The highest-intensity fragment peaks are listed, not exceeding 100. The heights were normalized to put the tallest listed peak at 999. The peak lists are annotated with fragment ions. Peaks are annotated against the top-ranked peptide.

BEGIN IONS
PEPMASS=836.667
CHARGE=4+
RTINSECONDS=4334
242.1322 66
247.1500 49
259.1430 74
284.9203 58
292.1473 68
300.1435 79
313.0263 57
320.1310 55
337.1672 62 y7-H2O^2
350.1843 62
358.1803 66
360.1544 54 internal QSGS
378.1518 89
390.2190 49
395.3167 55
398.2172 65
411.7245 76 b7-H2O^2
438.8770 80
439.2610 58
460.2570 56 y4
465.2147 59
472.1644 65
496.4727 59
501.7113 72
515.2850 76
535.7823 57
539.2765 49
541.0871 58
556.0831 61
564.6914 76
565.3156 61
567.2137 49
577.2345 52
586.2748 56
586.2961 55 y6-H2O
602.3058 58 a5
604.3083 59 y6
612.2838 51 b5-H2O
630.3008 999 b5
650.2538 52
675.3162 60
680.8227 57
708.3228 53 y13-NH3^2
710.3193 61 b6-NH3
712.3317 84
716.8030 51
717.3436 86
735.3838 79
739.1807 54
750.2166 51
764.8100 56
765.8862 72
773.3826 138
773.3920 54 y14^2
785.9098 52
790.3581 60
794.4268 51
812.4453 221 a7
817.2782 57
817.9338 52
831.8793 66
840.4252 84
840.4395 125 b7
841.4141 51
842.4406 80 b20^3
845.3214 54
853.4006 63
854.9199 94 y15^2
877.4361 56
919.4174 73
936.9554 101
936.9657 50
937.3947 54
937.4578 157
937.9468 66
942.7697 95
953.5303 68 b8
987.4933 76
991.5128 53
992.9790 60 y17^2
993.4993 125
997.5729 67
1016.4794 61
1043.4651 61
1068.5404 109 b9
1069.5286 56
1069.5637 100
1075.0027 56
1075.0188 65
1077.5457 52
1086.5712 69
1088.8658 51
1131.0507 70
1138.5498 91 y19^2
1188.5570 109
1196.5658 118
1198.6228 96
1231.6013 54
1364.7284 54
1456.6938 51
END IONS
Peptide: DRLMNPLIDQYLYYLNRTQNQSGSAQNK (90%)
PTMs: none; Formula: C144H227N43O47S; Explained intensity: 31%; Cleavages seen: 10 of 27; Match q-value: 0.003; Order taken from the database: D1-N5, P6-L7, Q10-Y11, L12-Y13, L15-N20, Q21-S22, G23-S24, A25-K28

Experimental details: Sample details: organism: adeno-associated virus (recombinant vector); material: purified recombinant AAV vector preparation. Protease used: Asp-N. Instrument: timsTOF fleX MALDI-2.